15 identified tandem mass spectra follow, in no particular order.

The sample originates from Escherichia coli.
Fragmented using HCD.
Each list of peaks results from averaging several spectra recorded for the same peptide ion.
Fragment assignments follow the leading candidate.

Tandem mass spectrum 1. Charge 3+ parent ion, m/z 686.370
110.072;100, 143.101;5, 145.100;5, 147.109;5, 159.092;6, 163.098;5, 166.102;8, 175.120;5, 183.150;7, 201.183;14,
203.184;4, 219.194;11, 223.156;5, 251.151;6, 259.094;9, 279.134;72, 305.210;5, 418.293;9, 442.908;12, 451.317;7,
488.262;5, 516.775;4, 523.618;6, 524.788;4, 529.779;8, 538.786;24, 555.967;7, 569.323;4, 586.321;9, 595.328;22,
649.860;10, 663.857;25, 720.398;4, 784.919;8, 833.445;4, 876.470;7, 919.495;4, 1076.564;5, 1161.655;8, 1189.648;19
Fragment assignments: 279.134 y2 +PY; 488.262 b6^2+; 1076.564 b7 +T; 538.786 b7^2+; 1189.648 b8 +L; 595.328 b8^2+; 663.857 b9^2+ +H; 720.398 b10^2+ +I; 784.919 b11^2+ +E; 833.445 b12^2+ +P; 529.779 b7-H2O^2+; 586.321 b8-H2O^2+; 1161.655 a8; 223.156 internal LH-CO; 251.151 internal LH; 110.072 immonium H; 305.210 intact tag
Suggested sequence: [+304.2054]-VRDDANTLHIEPLPY
Confidence: 0.99
Modifications: an iTRAQ 8-plex tag on the N-terminus; Protein's organism: Escherichia coli

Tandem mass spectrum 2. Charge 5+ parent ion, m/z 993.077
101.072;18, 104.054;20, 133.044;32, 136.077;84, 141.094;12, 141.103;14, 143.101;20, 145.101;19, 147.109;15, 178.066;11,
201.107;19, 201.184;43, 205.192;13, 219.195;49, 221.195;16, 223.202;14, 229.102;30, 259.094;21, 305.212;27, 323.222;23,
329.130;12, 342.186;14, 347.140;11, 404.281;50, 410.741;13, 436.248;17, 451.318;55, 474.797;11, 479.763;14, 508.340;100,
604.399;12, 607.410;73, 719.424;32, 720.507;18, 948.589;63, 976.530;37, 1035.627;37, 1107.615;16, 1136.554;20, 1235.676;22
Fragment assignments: 451.318 y1 +K[+304.2054]; 508.340 y2 +G; 607.410 y3 +V; 948.589 y6 +PMI; 474.797 y6^2+; 1035.627 y7 +S; 404.281 b1 +[+304.2054]-V; 604.399 b3 +SI; 719.424 b4 +D; 1107.615 b8; 1235.676 b9 +Q; 1136.554 b17^2+; 976.530 b7-H2O; 201.107 internal PM-CO; 229.102 internal PM; 329.130 internal C[+57.0215]VS-H2O; 342.186 internal PMI; 347.140 internal C[+57.0215]VS; 101.072 immonium Q; 104.054 immonium M; 133.044 immonium C(cam); 136.077 immonium Y; 305.212 intact tag
Suggested sequence: [+304.2054]-VSIDTSSLQYENDDLMRPDFNNDDYAIAC[+57.0215]C[+57.0215]VSPMIVGK[+304.2054]
Confidence: 0.90
Modifications: an iTRAQ 8-plex tag on the N-terminus, carbamidomethylation on C29, carbamidomethylation on C30 and an iTRAQ 8-plex tag on K38; Protein's organism: Escherichia coli

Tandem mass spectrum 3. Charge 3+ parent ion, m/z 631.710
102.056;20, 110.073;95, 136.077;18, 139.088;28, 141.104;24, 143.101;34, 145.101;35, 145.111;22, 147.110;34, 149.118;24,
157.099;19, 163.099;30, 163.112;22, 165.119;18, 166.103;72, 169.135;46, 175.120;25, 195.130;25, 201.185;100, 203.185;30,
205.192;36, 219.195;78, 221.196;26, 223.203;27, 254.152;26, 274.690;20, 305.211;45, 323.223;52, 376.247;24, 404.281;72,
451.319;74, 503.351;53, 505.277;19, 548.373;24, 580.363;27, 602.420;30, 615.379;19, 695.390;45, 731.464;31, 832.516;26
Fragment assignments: 451.319 y1 +K[+304.2054]; 580.363 y2 +E; 695.390 y3 +N[+0.9840]; 404.281 b1 +[+304.2054]-V; 503.351 b2 +V; 602.420 b3 +V; 731.464 b4 +E; 832.516 b5 +T; 254.152 internal PVG; 102.056 immonium E; 305.211 intact tag
Suggested sequence: [+304.2054]-VVVETPVGLN[+0.9840]EK[+304.2054]
Confidence: 0.99
Modifications: an iTRAQ 8-plex tag on the N-terminus, deamidation on N10 and an iTRAQ 8-plex tag on K12

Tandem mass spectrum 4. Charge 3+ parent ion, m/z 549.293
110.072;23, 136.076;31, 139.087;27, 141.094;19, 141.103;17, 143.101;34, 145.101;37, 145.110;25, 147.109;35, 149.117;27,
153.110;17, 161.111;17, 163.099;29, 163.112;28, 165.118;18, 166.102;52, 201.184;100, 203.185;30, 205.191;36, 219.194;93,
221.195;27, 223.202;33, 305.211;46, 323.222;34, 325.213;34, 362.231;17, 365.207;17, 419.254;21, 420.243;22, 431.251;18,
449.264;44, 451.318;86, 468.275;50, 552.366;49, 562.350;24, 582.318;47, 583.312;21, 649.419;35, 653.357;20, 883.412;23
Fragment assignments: 451.318 y1 +K[+304.2054]; 552.366 y2 +T; 649.419 y3 +P; 325.213 y3^2+; 468.275 b1 +[+304.2054]-Y; 582.318 b2 +N; 653.357 b3 +A; 883.412 b5 +N[+0.9840]D; 136.076 immonium Y; 305.211 intact tag; 583.312 b2 isotope
Suggested sequence: [+304.2054]-YNAN[+0.9840]DNPTK[+304.2054]
Confidence: 0.85
Not ruled out: [+304.2054]-YNANDN[+0.9840]PTK[+304.2054] (confidence 0.10)
Modifications: an iTRAQ 8-plex tag on the N-terminus, deamidation on N4 and an iTRAQ 8-plex tag on K9; Protein's organism: Escherichia coli

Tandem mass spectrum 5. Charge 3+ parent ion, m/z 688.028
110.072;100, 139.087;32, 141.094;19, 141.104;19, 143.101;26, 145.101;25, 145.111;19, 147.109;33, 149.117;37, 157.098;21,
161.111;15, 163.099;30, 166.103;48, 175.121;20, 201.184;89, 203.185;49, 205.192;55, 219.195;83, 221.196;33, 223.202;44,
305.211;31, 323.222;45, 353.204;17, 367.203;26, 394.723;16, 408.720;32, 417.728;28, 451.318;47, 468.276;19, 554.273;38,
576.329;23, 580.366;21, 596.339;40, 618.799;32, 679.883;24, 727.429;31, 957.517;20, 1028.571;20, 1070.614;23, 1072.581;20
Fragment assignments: 451.318 y1 +K[+304.2054]; 580.366 y2 +E; 727.429 y3 +F; 468.276 b1 +[+304.2054]-Y; 596.339 b3 +AG; 367.203 b4^2+ +H; 417.728 b5^2+ +T; 554.273 b8^2+ +ASD; 618.799 b9^2+ +E; 408.720 b5-H2O^2+; 110.072 immonium H; 305.211 intact tag
Suggested sequence: [+304.2054]-YAGHTASDEVFEK[+304.2054]
Confidence: 0.99
Modifications: an iTRAQ 8-plex tag on the N-terminus and an iTRAQ 8-plex tag on K13; Protein's organism: Escherichia coli

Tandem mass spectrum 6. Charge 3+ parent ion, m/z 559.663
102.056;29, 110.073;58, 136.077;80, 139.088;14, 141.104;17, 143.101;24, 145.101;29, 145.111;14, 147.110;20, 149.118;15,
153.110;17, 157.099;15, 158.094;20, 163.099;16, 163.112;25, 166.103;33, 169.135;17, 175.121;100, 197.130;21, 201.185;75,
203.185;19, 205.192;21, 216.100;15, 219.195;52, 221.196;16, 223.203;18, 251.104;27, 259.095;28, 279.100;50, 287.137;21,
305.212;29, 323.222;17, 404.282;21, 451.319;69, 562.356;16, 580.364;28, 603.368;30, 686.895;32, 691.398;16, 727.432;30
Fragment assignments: 175.121 y1 +R; 603.368 y5; 404.282 b1 +[+304.2054]-V; 562.356 b3 +SA; 691.398 b4 +E; 158.094 y1-NH3; 686.895 b10-NH3^2+; 102.056 immonium E; 305.212 intact tag
Suggested sequence: [+304.2054]-VSAELNRPFAIR
Confidence: 0.90
Modifications: an iTRAQ 8-plex tag on the N-terminus; Protein's organism: Escherichia coli

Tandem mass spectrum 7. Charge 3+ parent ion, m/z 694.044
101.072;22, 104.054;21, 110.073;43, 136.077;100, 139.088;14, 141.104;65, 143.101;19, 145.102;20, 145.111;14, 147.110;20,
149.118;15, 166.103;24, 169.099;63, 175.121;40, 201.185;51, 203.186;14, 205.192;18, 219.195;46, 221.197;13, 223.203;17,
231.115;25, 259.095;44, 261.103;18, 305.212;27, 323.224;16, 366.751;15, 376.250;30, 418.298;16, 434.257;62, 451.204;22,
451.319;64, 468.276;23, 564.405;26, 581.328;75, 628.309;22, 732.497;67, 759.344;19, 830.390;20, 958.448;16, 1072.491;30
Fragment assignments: 451.319 y1 +K[+304.2054]; 564.405 y2 +I; 732.497 y4 +PA; 366.751 y4^2+; 468.276 b1 +[+304.2054]-Y; 628.309 b2 +C[+57.0215]; 759.344 b3 +M; 830.390 b4 +A; 958.448 b5 +Q; 1072.491 b6 +N; 101.072 immonium Q; 104.054 immonium M; 136.077 immonium Y; 305.212 intact tag
Suggested sequence: [+304.2054]-YC[+57.0215]MAQNYLPAIK[+304.2054]
Confidence: 0.99
Modifications: an iTRAQ 8-plex tag on the N-terminus, carbamidomethylation on C2 and an iTRAQ 8-plex tag on K12; Protein's organism: Escherichia coli

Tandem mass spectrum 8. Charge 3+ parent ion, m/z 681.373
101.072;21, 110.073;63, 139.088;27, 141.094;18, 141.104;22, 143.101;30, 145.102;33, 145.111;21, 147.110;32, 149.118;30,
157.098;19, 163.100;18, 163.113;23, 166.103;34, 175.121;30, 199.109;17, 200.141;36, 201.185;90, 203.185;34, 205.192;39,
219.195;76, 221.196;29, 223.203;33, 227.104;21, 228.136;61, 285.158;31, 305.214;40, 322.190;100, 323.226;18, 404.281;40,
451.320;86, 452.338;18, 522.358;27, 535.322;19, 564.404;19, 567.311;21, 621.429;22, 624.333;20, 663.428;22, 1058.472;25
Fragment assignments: 451.320 y1 +K[+304.2054]; 564.404 y2 +L; 404.281 b1 +[+304.2054]-V; 535.322 b2 +M; 101.072 immonium Q; 305.214 intact tag
Suggested sequence: [+304.2054]-VMSQGTDTPEQLK[+304.2054]
Confidence: 0.90
Modifications: an iTRAQ 8-plex tag on the N-terminus and an iTRAQ 8-plex tag on K13; Protein's organism: Escherichia coli

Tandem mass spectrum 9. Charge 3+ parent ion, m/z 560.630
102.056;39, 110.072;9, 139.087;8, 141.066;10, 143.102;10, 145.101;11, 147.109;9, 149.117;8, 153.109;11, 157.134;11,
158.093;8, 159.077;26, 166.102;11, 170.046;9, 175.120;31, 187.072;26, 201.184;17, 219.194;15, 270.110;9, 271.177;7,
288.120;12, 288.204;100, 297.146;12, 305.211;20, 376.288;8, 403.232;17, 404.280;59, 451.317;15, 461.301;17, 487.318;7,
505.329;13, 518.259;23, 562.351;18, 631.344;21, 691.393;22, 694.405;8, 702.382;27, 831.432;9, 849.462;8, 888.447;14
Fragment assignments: 175.120 y1 +R; 288.204 y2 +L; 403.232 y3 +D; 518.259 y4 +D; 631.344 y5 +I; 702.382 y6 +A; 831.432 y7 +E; 888.447 y8 +G; 404.280 b1 +[+304.2054]-V; 505.329 b2 +T; 562.351 b3 +G; 691.393 b4 +E; 849.462 b6 +TG; 158.093 y1-NH3; 271.177 y2-NH3; 487.318 b2-H2O; 376.288 a1; 141.066 internal TG-H2O; 159.077 internal TG; 187.072 internal GE; 270.110 internal TGE-H2O; 288.120 internal TGE; 102.056 immonium E; 305.211 intact tag
Suggested sequence: [+304.2054]-VTGETGEAIDDLR
Confidence: 0.99
Modifications: an iTRAQ 8-plex tag on the N-terminus; Protein's organism: Escherichia coli

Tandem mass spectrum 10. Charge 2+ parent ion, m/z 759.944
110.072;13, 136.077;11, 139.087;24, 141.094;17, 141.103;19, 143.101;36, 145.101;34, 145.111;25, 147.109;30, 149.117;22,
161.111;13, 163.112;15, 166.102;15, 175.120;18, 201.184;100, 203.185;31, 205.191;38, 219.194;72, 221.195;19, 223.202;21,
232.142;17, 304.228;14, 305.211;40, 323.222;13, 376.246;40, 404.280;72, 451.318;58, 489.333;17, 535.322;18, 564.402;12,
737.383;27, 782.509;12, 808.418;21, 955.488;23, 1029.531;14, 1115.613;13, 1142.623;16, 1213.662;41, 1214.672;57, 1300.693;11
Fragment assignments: 451.318 y1 +K[+304.2054]; 564.402 y2 +I; 782.509 y4 +AF; 1115.613 y7 +MSD; 404.280 b1 +[+304.2054]-V; 535.322 b2 +M; 737.383 b4 +SD; 808.418 b5 +A; 955.488 b6 +F; 305.211 intact tag
Suggested sequence: [+304.2054]-VMSDAFIK[+304.2054]
Confidence: 0.99
Modifications: an iTRAQ 8-plex tag on the N-terminus and an iTRAQ 8-plex tag on K8; Protein's organism: Escherichia coli

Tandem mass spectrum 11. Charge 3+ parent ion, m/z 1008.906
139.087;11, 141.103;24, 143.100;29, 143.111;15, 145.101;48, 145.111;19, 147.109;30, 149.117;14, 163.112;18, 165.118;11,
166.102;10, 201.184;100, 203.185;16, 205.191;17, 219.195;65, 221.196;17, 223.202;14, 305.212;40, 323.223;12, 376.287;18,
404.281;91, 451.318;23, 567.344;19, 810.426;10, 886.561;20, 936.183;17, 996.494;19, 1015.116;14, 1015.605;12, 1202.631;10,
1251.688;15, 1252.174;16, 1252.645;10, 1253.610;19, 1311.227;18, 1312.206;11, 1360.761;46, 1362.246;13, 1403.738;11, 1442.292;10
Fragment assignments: 451.318 y1 +K[+304.2054]; 886.561 y8^2+; 1015.116 y11^2+ +AAD; 1311.227 y17^2+; 404.281 b1 +[+304.2054]-V; 567.344 b2 +Y; 810.426 b5 +GGE; 996.494 b7 +AD; 376.287 a1; 305.212 intact tag; 1015.605 y11^2+ isotope
Suggested sequence: [+304.2054]-VYGGEADAADK[+304.2054]AEAANK[+304.2054]K[+304.2054]
Confidence: 0.90
Modifications: an iTRAQ 8-plex tag on the N-terminus, an iTRAQ 8-plex tag on K11, an iTRAQ 8-plex tag on K17 and an iTRAQ 8-plex tag on K18; Protein's organism: Escherichia coli

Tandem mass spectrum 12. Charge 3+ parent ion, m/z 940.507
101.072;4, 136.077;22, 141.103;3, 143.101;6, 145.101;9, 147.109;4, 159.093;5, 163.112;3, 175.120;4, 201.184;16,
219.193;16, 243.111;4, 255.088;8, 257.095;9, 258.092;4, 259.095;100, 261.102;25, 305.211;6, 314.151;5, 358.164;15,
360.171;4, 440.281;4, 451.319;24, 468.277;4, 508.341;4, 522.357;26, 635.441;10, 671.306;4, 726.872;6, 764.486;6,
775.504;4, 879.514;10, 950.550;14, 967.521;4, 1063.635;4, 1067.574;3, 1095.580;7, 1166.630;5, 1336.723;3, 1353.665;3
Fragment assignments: 451.319 y1 +K[+304.2054]; 508.341 y2 +G; 775.504 y5 +GPL; 468.277 b1 +[+304.2054]-Y; 1067.574 b7; 1166.630 b8 +V; 440.281 a1; 101.072 immonium Q; 136.077 immonium Y; 159.093 immonium W; 305.211 intact tag
Suggested sequence: [+304.2054]-YIQGVDSVYDLVWSDGPLGK[+304.2054]
Confidence: 0.90
Modifications: an iTRAQ 8-plex tag on the N-terminus and an iTRAQ 8-plex tag on K20; Protein's organism: Escherichia coli

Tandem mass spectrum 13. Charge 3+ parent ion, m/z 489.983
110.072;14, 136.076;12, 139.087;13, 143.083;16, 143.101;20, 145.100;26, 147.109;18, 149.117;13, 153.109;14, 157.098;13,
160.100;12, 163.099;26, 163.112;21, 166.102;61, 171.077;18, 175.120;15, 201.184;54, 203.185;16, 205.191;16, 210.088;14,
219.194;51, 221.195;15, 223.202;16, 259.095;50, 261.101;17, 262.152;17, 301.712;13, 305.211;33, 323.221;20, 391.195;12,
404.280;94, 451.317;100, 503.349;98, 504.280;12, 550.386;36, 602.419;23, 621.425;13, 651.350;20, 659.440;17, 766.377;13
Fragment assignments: 451.317 y1 +K[+304.2054]; 550.386 y2 +V; 621.425 y3 +A; 404.280 b1 +[+304.2054]-V; 503.349 b2 +V; 602.419 b3 +V; 659.440 b4 +G; 305.211 intact tag
Suggested sequence: [+304.2054]-VVVGSTAVK[+304.2054]
Confidence: 0.99
Modifications: an iTRAQ 8-plex tag on the N-terminus and an iTRAQ 8-plex tag on K9; Protein's organism: Escherichia coli

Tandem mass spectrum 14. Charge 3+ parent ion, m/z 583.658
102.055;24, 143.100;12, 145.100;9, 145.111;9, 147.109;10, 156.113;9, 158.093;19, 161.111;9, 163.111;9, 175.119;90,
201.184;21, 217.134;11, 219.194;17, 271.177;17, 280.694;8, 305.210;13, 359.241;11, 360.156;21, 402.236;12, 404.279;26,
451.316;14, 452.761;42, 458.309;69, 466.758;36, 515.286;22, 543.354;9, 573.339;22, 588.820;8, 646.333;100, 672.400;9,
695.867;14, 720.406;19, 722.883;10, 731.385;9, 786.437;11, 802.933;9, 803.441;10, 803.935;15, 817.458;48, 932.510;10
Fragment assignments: 175.119 y1 +R; 359.241 y3 +AL; 458.309 y4 +V; 573.339 y5 +D; 720.406 y6 +F; 817.458 y7 +P; 404.279 b1 +[+304.2054]-V; 280.694 b2^2+ +R; 402.236 b4^2+ +EN; 932.510 b5 +E; 466.758 b5^2+; 515.286 b6^2+ +P; 588.820 b7^2+ +F; 646.333 b8^2+ +D; 695.867 b9^2+ +V; 731.385 b10^2+ +A; 158.093 y1-NH3; 271.177 y2-NH3; 543.354 b2-NH3; 672.400 b3-NH3; 786.437 b4-NH3; 360.156 internal PFD; 102.055 immonium E; 305.210 intact tag
Suggested sequence: [+304.2054]-VRENEPFDVALR
Confidence: 0.99
Modifications: an iTRAQ 8-plex tag on the N-terminus; Protein's organism: Escherichia coli

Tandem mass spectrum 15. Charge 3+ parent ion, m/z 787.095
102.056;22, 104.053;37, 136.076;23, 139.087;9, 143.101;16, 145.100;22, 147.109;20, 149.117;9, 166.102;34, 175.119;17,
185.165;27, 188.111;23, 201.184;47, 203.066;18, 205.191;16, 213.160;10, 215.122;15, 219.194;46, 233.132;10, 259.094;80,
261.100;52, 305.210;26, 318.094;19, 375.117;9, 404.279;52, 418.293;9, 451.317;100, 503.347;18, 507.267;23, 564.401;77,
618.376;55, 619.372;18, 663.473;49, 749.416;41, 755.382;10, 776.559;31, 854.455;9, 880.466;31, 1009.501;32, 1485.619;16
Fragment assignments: 451.317 y1 +K[+304.2054]; 564.401 y2 +I; 663.473 y3 +V; 776.559 y4 +L; 404.279 b1 +[+304.2054]-V; 503.347 b2 +V; 618.376 b3 +D; 749.416 b4 +M; 880.466 b5 +M; 1009.501 b6 +E; 185.165 internal VL-CO; 203.066 internal SN[+0.9840]; 213.160 internal VL; 318.094 internal SN[+0.9840]D; 375.117 internal GSN[+0.9840]D; 102.056 immonium E; 104.053 immonium M; 305.210 intact tag; 619.372 b3 isotope
Suggested sequence: [+304.2054]-VVDMMETGSN[+0.9840]DVLVIK[+304.2054]
Confidence: 0.99
Modifications: an iTRAQ 8-plex tag on the N-terminus, deamidation on N10 and an iTRAQ 8-plex tag on K16; Protein's organism: Escherichia coli